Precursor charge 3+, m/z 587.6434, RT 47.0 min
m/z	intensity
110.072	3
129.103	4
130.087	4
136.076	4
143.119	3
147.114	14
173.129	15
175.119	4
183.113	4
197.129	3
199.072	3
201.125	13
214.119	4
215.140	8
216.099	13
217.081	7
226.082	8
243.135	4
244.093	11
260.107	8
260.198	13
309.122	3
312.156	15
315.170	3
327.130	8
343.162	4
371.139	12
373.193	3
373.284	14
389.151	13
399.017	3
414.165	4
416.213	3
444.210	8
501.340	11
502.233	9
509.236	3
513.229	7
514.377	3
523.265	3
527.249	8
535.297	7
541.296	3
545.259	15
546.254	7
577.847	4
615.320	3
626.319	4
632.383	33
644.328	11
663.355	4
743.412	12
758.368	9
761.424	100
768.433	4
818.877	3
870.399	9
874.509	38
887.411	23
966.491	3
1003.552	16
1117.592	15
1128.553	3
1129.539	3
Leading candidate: LSESQVNEIEMQLLK - confident, 99%
Calculated monoisotopic mass: 1759.9026 Da
Mass error: +3.3 ppm
Backbone bonds with an ion: 11 of 14
Protein match: Uncharacterized protein CXorf38 (CXorf38, Q8TB03)
Observed mass: 1759.908 Da
Stretches of unproven order: L1-S2, E3-Q5
Marked peaks: 147.114 = y1; 260.198 = y2; 373.284 = y3; 501.340 = y4; 632.383 = y5; 761.424 = y6; 874.509 = y7; 1003.552 = y8; 1117.592 = y9; 201.125 = b2; 545.259 = b5; 644.328 = b6; 758.368 = b7; 887.411 = b8; 1129.539 = b10; 129.103 = y1-H2O; 130.087 = y1-NH3; 743.412 = y6-H2O; 183.113 = b2-H2O; 312.156 = b3-H2O; 527.249 = b5-H2O; 626.319 = b6-H2O; 173.129 = a2; 199.072 = internal SE-H2O; 214.119 = internal VN; 215.140 = internal EI-CO; 216.099 = internal SQ; 217.081 = internal SE; 226.082 = internal NE-H2O; 243.135 = internal EI; 244.093 = internal NE; 260.107 = internal MQ; 315.170 = internal SQV; 343.162 = internal VNE; 371.139 = internal EMQ-H2O; 373.193 = internal MQL; 389.151 = internal EMQ; 444.210 = internal ESQV; 502.233 = internal IEMQ

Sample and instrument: The sample originates from Homo sapiens. Fragmentation was done with HCD.